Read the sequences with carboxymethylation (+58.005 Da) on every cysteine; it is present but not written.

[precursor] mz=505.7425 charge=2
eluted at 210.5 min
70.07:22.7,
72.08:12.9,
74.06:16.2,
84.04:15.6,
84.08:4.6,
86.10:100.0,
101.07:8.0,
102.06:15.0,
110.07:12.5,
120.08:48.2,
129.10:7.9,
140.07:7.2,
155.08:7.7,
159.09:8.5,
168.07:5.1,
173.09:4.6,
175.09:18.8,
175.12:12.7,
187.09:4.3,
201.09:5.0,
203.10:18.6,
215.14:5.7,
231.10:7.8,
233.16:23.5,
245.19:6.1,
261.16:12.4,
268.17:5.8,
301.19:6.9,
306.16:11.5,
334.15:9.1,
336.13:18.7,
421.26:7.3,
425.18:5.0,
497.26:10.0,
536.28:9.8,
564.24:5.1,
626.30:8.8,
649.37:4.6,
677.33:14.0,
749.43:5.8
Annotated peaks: 86.10 (L/I immonium); 120.08 (F immonium); 159.09 (W immonium); 175.12 (y1); 306.16 (a2); 334.15 (b2); 336.13 (y2); 564.24 (y4); 677.33 (y5)
Possible identities:
1) FWLIDCR, probability 98%
Modified residues: only the fixed ones; Chemical formula: C47H67N11O12S; Theoretical neutral mass: 1009.4691 Da; Precursor mass error: +1.3 ppm; Intensity explained: 43%; Backbone bonds with an ion: 4 of 6; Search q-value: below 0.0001; Neutral mass: 1009.470 Da
Probably mixed in: DTHALEQALDFVR (3+), giving 421.26 (y3); 425.18 (b4); 536.28 (y4); 649.37 (y5)

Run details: Organisms in this study: Callithrix jacchus and Mus musculus. Sample conditions: health: normal; time: adult; extract: postsynaptic density fraction. For digestion, trypsin was used. Precursors were fragmented using HCD; instrument: Q Exactive HF-X.